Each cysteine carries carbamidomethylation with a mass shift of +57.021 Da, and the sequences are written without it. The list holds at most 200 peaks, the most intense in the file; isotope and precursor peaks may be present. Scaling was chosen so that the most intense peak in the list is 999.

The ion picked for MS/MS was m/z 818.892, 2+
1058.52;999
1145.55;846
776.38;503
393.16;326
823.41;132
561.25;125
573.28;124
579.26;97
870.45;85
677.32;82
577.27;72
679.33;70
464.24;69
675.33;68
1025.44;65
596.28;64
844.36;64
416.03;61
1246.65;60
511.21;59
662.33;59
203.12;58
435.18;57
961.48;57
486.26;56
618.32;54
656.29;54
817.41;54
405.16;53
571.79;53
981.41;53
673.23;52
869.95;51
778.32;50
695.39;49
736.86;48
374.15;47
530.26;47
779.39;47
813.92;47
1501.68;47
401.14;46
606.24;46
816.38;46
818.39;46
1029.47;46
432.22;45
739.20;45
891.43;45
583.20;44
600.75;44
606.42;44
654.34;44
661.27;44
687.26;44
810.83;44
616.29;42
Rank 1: FMNVSPANPGWFNR, 90%
Modified residues: none | Monoisotopic mass: 1635.7616 Da | Bonds covered: 6 of 13 | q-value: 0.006 | Order not shown by the fragments: F1-N3, A7-N8, G10-R14
Peak identities: 393.16: b3; 561.25: b5-H2O; 573.28: y10(2+); 579.26: b5; 679.33: y5; 776.38: y6; 844.36: b8-NH3; 961.48: y8; 1058.52: y9; 1145.55: y10

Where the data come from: Proteins were subjected to digestion with trypsin.